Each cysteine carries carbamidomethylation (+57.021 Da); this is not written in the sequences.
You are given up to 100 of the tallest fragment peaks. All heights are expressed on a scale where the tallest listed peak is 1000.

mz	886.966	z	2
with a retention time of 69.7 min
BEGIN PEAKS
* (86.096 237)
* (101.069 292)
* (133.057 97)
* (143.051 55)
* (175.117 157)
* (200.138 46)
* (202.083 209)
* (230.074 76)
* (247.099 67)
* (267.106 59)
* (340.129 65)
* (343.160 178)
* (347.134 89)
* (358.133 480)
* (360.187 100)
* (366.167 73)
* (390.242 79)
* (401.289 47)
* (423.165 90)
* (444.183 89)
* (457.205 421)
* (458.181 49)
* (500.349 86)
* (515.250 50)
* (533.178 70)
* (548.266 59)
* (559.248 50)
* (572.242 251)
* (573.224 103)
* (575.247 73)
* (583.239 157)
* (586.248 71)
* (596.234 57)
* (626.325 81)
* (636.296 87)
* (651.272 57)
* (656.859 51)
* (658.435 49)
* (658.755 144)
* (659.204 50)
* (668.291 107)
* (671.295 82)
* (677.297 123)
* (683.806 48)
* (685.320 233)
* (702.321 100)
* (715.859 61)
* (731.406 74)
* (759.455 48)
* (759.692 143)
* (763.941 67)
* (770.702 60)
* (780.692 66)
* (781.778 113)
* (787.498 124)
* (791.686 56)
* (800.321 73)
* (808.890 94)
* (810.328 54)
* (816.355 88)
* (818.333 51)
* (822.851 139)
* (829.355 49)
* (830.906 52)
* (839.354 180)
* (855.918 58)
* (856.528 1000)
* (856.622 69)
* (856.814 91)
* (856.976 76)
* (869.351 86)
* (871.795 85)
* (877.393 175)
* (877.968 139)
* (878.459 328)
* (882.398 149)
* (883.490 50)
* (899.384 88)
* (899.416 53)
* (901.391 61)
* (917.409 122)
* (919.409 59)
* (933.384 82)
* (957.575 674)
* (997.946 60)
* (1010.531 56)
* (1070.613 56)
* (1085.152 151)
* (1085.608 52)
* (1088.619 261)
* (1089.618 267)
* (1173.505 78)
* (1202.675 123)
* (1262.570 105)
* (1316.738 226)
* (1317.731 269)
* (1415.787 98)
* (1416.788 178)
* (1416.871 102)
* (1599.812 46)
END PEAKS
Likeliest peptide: NDQVDIMTPGTTVILR (99%)
Modifications: none | Chemical formula: C75H129N21O26S | Calculated mass: 1771.9138 Da | Neutral mass: 1771.917 Da | Order not fixed by the main ion series: N1-D2, P9-T12
Fragment ions: y8 at 856.53 | y9 at 957.58 | b3 at 358.13 | b4 at 457.21 | prec-NH3++ at 878.46 | y12 isotope at 1317.73 | y10 isotope at 1089.62 | y10 at 1088.62 | b5 at 572.24 | L/I immonium at 86.10 | b6 at 685.32 | y12 at 1316.74 | a2 at 202.08 | internal DQV at 343.16 | y1 at 175.12 | prec-H2O++ at 877.97 | b8 at 917.41 | b6-NH3 at 668.29 | y13 at 1415.79 | b8-H2O at 899.38 | b7 at 816.36 | y4 at 500.35 | b2 at 230.07 | b3-H2O at 340.13 | y10-H2O at 1070.61 | y3 at 401.29

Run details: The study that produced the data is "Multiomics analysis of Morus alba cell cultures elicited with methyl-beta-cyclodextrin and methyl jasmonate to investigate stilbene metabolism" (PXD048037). Sample from Morus alba. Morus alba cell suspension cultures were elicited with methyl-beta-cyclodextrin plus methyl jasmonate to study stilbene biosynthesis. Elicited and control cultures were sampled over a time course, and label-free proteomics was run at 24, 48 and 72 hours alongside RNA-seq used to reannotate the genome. Sample conditions: material: suspension culture cells; extract: total protein, phenol extraction, tryptic digest; treatment: control (unelicited); time: 24 h. The digest was prepared with trypsin. Mass spectrometer: 6550 iFunnel Q-TOF LC/MS. Fragmentation method: CID.